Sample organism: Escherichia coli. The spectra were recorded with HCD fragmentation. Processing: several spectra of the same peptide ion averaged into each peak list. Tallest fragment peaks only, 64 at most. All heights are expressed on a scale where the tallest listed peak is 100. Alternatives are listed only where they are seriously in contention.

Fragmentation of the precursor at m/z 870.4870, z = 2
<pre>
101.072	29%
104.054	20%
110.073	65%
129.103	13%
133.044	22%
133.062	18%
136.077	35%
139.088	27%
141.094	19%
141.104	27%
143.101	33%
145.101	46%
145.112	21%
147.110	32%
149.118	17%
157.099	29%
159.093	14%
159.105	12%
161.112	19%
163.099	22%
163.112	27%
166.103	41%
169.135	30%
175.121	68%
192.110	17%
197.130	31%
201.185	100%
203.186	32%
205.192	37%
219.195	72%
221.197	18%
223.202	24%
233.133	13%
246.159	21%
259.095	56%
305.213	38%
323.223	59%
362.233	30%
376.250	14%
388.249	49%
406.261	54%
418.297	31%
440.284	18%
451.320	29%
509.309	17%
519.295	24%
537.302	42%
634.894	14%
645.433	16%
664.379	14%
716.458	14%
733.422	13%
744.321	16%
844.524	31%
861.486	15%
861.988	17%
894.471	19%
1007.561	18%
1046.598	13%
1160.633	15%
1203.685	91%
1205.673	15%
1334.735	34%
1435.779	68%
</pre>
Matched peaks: 104.054 is Imm-M, 175.121 is y1, 305.213 is intact tag, 406.261 is b1, 509.309 is a2, 519.295 is b2-H2O, 537.302 is b2, 664.379 is y6, 733.422 is b4, 861.486 is precursor-H2O(2+), 861.988 is precursor-NH3(2+), 894.471 is y8, 1007.561 is y9, 1203.685 is y11, 1334.735 is y12
Candidate peptides:
- [iTRAQ8plex]-TMPVITEVSGFVR - 99%
PTMs: an iTRAQ 8-plex tag on the N-terminus
Elemental formula: C71[13C]7H130N19[15N]O22S
Explained intensity: 25%
Protein's organism: Escherichia coli